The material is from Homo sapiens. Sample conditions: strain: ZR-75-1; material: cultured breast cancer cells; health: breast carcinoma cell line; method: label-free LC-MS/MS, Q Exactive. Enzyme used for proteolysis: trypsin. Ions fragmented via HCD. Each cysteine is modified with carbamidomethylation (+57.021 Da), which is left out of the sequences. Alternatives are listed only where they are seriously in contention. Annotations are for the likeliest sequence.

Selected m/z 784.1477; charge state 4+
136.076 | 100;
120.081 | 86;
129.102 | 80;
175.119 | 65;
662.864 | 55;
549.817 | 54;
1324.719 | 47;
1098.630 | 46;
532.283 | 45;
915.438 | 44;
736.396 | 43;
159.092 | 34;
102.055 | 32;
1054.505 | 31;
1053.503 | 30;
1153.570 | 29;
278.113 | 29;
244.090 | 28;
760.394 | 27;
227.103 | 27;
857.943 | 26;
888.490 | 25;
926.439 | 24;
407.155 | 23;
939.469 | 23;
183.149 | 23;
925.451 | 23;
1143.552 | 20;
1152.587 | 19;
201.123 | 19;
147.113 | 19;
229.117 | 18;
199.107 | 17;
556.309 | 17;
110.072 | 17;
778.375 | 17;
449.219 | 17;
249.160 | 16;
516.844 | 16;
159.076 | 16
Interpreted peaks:
175.119	y1+
532.283	y4+
760.394	y6+
888.490	y7+
1098.630	y9+
549.817	y9++
1324.719	y11+
662.864	y11++
736.396	y12++
857.943	y14++
939.469	y15++
556.309	b5+
915.438	b8+
1143.552	b10+
449.219	b8-H2O++
159.076	a2+
199.107	int(PE-CO)
201.123	int(EV-CO)
227.103	int(PE)
229.117	int(EV)
278.113	int(YN)
407.155	int(YNE)
102.055	imm. E
120.081	imm. F
136.076	imm. Y
Best match: N(+0.98)ALKQETEVELYNEFPEPIKLDKNDR
Reliability: 65%
Lower-ranked matches: NALKQ(+0.98)ETEVELYNEFPEPIKLDKNDR - 25%
The fragments leave the site open.
Organism: Homo sapiens